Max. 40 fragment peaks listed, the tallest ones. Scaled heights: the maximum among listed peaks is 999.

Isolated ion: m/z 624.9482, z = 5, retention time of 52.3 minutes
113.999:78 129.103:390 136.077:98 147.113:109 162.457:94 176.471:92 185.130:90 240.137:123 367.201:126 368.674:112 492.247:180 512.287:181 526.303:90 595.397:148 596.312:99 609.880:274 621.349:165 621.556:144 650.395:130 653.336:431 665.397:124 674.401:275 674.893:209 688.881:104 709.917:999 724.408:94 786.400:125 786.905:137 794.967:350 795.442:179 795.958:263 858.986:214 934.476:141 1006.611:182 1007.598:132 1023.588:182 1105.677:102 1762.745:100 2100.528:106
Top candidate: KYEAPM[Oxidation]VVKGADLNGLAELVEKVVALGYK - strong, 90%
Monoisotopic mass: 3119.6941 Da | Precursor error: +3.4 ppm | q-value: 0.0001 | Protein: CO-methylating acetyl-CoA synthase corrinoid iron-sulfur protein large subunit (SAMN02745219_00979, A0A1M6DNA6) | Precursor neutral mass: 3119.705 Da | Order not shown by the fragments: K1-A4, P5-M6, K9-D12, L13-N14, G15-L16, E21-V23, V24-L26, G27-Y28
Peak labels:
- y1, 147.113
- y3, 367.201
- y6, 650.395
- y9, 1006.611
- y10, 1105.677
- y11++, 609.880
- y12++, 674.401
- y13++, 709.917
- y15++, 794.967
- b4, 492.247
- b6++, 368.674
- b8, 934.476
- b12++, 653.336
- y1-H2O, 129.103
- y12-H2O++, 665.397
- b15-H2O++, 786.400
- b15-NH3++, 786.905
- prec-H2O^5, 621.349
- prec-NH3^5, 621.556
- int LA, 185.130
- immonium Y, 136.077

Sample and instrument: In terms of species, the sample is from Desulfofundulus sp. TPOSR. Recorded for this sample: strain: TPOSR (DSM 110707); genome: GCF_011393055.1; material: cells; treatment: lactate (20 mM) as electron donor; time: mid-exponential phase. Proteins were subjected to digestion with trypsin. Spectra were acquired by HCD fragmentation; the instrument was Orbitrap Exploris 480.